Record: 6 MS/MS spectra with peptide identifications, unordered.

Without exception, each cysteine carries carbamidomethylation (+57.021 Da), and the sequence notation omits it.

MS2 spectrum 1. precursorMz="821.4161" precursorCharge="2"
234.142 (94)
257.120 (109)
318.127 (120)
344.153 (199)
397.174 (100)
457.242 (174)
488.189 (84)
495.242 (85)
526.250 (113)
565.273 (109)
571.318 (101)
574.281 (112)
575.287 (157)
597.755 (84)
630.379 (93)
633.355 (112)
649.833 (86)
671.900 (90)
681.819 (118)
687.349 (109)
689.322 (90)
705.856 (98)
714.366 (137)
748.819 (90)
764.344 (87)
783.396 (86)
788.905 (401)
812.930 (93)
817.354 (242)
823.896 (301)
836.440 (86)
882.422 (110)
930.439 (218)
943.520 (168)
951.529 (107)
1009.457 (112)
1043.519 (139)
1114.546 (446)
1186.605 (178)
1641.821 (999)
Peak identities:
y7: 817.354
y8 +I: 930.439
y9 +L: 1043.519
y10 +A: 1114.546
y12^2+ +IA: 649.833
b3 +SQQ: 344.153
b4 +I: 457.242
parent: 1641.821
Peptide matches: {"SQQIAALIEDHMTGK": "fairly confident, 90%"}
Order taken from the database: S1-Q3, E9-K15

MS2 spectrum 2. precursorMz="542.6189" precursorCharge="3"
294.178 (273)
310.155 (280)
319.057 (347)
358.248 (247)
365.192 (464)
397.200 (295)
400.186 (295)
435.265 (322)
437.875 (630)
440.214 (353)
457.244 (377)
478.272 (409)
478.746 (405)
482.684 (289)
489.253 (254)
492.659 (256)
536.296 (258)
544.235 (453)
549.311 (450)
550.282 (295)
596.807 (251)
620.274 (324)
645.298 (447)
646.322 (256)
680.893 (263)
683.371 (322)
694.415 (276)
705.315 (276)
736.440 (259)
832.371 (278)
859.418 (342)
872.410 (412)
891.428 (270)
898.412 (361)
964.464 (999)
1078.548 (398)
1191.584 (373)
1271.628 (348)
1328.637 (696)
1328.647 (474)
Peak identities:
y2 +FK: 294.178
y3 +Y: 457.244
y8: 964.464
y10 +NI: 1191.584
y11 +H: 1328.647
b4: 435.265
b5 +N: 549.311
y3-17: 440.214
internal LHN: 365.192
internal ILHN: 478.272
Peptide matches: {"AILHNIGQNHAYFK": "fairly confident, 90%"}
Order taken from the database: A1-L3, G7-A11, F13-K14

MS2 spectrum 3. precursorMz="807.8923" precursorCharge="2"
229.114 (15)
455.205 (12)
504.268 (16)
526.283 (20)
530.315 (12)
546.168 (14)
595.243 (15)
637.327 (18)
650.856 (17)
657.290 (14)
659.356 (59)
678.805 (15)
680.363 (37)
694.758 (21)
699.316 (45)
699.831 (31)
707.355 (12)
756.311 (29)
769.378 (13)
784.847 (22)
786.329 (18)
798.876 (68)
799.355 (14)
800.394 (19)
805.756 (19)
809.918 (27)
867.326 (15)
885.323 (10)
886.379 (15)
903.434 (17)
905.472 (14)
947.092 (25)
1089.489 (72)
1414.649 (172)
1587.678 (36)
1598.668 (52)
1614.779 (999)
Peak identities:
y4: 530.315
y5 +E: 659.356
y7 +ED: 903.434
y9 +EG: 1089.489
y12 +PLD: 1414.649
b5: 526.283
y12-17^2+: 699.316
parent-18^2+: 798.876
Peptide matches: {"SIPLDEGEDEAQRR": "fairly confident, 90%"}
Order taken from the database: S1-I2, P3-D5, E6-G7, E8-D9, A11-R14

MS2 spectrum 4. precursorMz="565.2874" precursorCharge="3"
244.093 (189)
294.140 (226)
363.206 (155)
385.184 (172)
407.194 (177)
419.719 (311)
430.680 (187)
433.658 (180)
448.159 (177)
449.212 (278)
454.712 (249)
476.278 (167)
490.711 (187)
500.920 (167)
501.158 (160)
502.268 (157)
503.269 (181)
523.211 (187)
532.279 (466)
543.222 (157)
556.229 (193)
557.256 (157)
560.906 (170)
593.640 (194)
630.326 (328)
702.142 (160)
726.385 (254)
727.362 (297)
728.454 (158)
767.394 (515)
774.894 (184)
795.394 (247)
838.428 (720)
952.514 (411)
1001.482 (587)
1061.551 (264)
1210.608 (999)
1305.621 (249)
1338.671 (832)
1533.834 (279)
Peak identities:
y4: 502.268
y5 +Q: 630.326
y6 +H: 767.394
y7 +A: 838.428
y7^2+: 419.719
y10 +MQI: 1210.608
y11 +Q: 1338.671
y12^2+ +L: 726.385
internal QQQ: 385.184
Peptide matches: {"NQLQMQIAHQQQAR": "confident, 99%"}
Order taken from the database: N1-Q2, M5-I7, Q11-R14

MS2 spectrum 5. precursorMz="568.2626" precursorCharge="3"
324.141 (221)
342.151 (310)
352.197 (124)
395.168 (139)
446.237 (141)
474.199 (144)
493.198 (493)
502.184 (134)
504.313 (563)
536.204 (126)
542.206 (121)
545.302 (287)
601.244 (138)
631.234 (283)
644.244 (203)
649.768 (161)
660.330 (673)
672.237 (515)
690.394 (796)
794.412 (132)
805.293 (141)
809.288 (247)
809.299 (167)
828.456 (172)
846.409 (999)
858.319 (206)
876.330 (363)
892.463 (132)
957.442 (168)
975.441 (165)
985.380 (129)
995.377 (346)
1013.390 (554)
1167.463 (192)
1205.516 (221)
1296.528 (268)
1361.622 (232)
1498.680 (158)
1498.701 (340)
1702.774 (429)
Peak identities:
y4: 504.313
y5 +W: 690.394
y11: 1361.622
y12 +H: 1498.680
b3 +GFH: 342.151
b4 +C: 502.184
b5 +E: 631.234
b7 +SS: 805.293
b8 +A: 876.330
b9 +H: 1013.390
b11 +WP: 1296.528
b3-18: 324.141
b8-18: 858.319
b9-18: 995.377
parent: 1702.774
Peptide matches: {"GFHCESSAHWPIFK": "confident, 99%"}
Order taken from the database: G1-F2, I12-K14

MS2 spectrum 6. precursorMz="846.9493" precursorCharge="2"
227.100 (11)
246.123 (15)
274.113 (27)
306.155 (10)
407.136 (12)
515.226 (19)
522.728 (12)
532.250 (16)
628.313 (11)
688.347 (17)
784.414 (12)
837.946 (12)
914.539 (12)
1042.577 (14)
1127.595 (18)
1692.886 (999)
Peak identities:
y2 +MR: 306.155
y4 +PE: 532.250
y5 +R: 688.347
y8 +QIL: 1042.577
y4-17: 515.226
y6-17: 784.414
a2: 246.123
parent-18^2+: 837.946
parent: 1692.886
Peptide matches: {"CLIYTQILRPEMR": "fairly confident, 90%"}
Order taken from the database: C1-T5, Q6-L8, P10-E11, M12-R13

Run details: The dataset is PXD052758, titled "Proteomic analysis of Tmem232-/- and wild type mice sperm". Sample organism: Mus musculus. The sample was digested using trypsin. Spectra from timsTOF Pro. Multiply charged fragments may be listed at their singly charged m/z, since the data were charge-deconvoluted.